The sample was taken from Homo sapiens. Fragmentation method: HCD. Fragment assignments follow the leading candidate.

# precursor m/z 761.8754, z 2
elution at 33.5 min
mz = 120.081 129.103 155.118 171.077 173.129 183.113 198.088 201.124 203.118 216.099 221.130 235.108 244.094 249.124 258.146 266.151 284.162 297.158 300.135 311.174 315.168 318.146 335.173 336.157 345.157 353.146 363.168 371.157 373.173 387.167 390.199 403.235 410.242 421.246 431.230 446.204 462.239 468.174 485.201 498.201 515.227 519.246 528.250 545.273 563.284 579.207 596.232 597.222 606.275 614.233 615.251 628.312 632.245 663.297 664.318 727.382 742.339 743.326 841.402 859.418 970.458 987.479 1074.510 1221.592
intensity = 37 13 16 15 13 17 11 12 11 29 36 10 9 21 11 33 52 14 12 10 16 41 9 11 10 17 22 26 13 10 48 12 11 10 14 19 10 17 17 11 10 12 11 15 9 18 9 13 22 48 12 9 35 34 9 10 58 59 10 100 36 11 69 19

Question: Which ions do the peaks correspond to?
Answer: y3 +NEK at 390.199 | y4 +E at 519.246 | y5 +S at 606.275 | y6 +G at 663.297 | y8 +VP at 859.418 | y9 +Q at 987.479 | y10 +S at 1074.510 | b2 +LS at 201.124 | y1-H2O at 129.103 | y2-H2O at 258.146 | y3-NH3 at 373.173 | y7-H2O at 742.339 | y7-NH3 at 743.326 | y8-H2O at 841.402 | y9-NH3 at 970.458 | b2-H2O at 183.113 | b3-H2O at 284.162 | b4-H2O at 431.230 | a2 at 173.129 | SQ-H2O internal at 198.088 | SQ internal at 216.099 | TF-CO internal at 221.130 | FS internal at 235.108 | EN internal at 244.094 | TF internal at 249.124 | SQV-H2O internal at 297.158 | SQV internal at 315.168 | STF-H2O internal at 318.146 | STF internal at 336.157 | FSQ-H2O internal at 345.157 | FSQ internal at 363.168 | PGSE internal at 371.157 | FSQV internal at 462.239 | PGSEN internal at 485.201 | Imm-F at 120.081

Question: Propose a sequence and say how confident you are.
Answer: LSTFSQVPGSENEK (high)